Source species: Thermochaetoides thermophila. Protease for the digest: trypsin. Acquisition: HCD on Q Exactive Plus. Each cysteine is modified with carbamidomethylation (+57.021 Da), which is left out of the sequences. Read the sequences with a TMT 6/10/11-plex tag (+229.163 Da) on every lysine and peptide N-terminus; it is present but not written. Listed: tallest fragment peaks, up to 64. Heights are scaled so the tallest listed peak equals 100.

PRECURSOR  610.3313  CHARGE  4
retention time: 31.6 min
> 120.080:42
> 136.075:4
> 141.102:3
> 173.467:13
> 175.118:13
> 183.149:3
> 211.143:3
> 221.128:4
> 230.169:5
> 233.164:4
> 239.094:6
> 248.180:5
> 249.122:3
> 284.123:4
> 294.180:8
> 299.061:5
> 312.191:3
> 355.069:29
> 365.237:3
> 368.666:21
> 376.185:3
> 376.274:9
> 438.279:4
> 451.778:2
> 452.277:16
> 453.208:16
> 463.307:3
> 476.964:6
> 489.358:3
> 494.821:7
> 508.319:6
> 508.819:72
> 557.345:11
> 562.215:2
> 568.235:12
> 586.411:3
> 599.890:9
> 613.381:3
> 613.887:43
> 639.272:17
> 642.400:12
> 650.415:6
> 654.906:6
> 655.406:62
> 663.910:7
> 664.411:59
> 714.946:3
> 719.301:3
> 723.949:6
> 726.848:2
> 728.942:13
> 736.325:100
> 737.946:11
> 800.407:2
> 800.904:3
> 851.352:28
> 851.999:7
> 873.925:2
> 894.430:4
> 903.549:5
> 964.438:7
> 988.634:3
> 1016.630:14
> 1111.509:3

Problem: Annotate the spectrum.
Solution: y_1 (175.118); y_3 (453.208); y_4 (568.235); y_5 (639.272); y_6 (736.325); y_6++ (368.666); y_7 (851.352); y_8 (964.438); y_9 (1111.509); b_4 (903.549); b_4++ (452.277); b_5 (1016.630); b_5++ (508.819); b_6++ (557.345); b_7++ (613.887); b_8++ (664.411); b_9++ (737.946); b_11++ (851.999); y_6-NH3 (719.301); b_8-H2O++ (655.406); b_9-H2O++ (728.942); a_5 (988.634); int. LP-CO (183.149); int. LP (211.143); int. TF-CO (221.128); int. TF (249.122); int. DPA (284.123); int. PLT-H2O (294.180); int. PLT (312.191); int. FID (376.185); int. PADYD (562.215); Imm-F (120.080); Imm-Y (136.075); intact tag (230.169)

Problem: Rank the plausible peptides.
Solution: KQGMLPLTFIDPADYDR (prob. 99%)

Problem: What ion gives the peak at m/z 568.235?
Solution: For m/z 568.235, the assignment is y_4: the last 4 residues (DYDR), charge 1+.

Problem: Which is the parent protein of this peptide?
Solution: Aconitate hydratase, mitochondrial (CTHT_0048840, G0SB45, Chaetomium thermophilum), residues 685 to 701.